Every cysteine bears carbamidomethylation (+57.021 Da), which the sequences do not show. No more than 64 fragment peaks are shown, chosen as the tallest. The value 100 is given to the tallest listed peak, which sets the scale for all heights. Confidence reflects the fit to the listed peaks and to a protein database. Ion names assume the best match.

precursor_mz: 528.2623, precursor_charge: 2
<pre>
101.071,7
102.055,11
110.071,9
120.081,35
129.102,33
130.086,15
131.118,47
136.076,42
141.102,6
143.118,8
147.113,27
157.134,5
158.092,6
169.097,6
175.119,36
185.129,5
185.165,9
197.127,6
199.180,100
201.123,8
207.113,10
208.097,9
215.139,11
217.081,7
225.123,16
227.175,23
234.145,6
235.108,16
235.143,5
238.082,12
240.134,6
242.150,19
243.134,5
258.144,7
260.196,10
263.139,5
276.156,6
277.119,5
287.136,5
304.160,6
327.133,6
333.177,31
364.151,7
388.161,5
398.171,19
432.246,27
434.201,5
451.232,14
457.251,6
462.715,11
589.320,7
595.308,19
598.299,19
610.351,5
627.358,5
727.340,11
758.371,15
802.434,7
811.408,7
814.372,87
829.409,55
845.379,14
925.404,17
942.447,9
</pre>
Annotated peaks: 175.119 = y1 +R | 304.160 = y2 +E | 451.232 = y3 +F | 598.299 = y4 +F | 727.340 = y5 +E | 814.372 = y6 +S | 242.150 = b2 +LQ | 158.092 = y1-NH3 | 287.136 = y2-NH3 | 434.201 = y3-NH3 | 925.404 = y7-NH3 | 462.715 = y7-H2O 2+ | 225.123 = b2-NH3 | 364.151 = int SEF | 101.071 = imm Q | 102.055 = imm E | 120.081 = imm F
Plausible peptides: {"LQSEFFER": "99%"}
PTMs: none
Calculated mass: 1054.5084 Da
Matched intensity: 31%
Bonds covered: 6 of 7
Protein match: Uncharacterized protein (D9Q98_005915, A0A9D4Z115)
Precursor neutral mass: 1054.510 Da
Peptide ends: one end was not made by the enzyme
Order not fixed by the main ion series: L1-Q2

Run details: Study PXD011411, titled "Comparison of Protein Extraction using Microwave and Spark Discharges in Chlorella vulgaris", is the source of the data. The sample material stems from Chlorella vulgaris. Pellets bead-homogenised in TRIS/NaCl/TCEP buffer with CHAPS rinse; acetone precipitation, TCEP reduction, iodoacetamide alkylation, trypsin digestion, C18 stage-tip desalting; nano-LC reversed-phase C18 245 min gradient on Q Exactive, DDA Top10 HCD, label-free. Recorded for this sample: material: whole cells; treatment: spark discharge; extract: pellet; time: directly processed. Protein cleavage by trypsin. For these measurements the instrument was Q Exactive and fragmentation was done by HCD.